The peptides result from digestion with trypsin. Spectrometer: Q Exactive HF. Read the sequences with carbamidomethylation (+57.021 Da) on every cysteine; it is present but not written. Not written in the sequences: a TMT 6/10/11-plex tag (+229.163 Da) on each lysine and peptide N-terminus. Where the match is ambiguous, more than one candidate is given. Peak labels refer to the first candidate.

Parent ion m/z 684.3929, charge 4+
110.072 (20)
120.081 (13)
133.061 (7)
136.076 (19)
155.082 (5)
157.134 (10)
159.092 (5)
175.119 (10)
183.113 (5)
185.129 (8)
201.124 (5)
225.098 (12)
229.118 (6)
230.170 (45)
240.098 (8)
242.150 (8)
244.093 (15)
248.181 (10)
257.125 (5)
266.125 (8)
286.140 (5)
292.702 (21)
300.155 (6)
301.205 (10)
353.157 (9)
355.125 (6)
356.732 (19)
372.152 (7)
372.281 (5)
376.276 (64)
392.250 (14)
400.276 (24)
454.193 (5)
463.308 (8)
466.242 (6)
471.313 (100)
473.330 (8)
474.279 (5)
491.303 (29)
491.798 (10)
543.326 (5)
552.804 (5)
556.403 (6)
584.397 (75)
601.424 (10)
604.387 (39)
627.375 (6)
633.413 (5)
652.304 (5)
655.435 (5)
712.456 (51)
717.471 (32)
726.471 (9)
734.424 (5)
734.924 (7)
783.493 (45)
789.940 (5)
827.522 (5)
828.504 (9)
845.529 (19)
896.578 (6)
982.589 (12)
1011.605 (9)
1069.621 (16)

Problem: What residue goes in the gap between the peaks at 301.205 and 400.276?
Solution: The observed gap, 99.071, agrees with the residue mass of valine (V), 99.068.

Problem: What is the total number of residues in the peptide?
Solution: The peptide has 21 residues.

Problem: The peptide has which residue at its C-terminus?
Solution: That is lysine (K).

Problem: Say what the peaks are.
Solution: 110.072 (immonium H), 157.134 (int. AL-28), 183.113 (int. LS-18), 185.129 (int. AL), 201.124 (int. LS), 225.098 (int. SH), 229.118 (int. LD), 230.170 (whole tag), 242.150 (int. LQ), 244.093 (int. DQ), 257.125 (int. QQ), 266.125 (int. HQ), 286.140 (int. VDA), 300.155 (int. ALD), 301.205 (b1), 353.157 (int. SHQ), 372.152 (int. DQQ), 372.281 (a2), 376.276 (y1), 400.276 (b2), 466.242 (int. LSHQ), 471.313 (b3), 474.279 (y2-17), 491.303 (y2), 491.798 (y6^2+), 556.403 (a4), 584.397 (b4), 604.387 (y3), 627.375 (y9^2+), 712.456 (b5), 717.471 (y4), 734.424 (y11^2+), 734.924 (y11^2+ isotope), 783.493 (b6), 789.940 (y12-17^2+), 827.522 (y5-18), 828.504 (y5-17), 845.529 (y5), 896.578 (b7), 982.589 (y6), 1011.605 (b8), 1069.621 (y7)

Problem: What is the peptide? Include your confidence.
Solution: AVALQALDQQVDALSHQILDK, probability 99%

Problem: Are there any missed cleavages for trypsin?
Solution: No missed cleavages.

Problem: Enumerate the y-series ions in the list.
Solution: y1, y2, y3, y4, y5, y6, y7, y9 and y11.

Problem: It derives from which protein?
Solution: ATP synthase subunit b' (atpF2, Q31RF4), residues 133 to 153.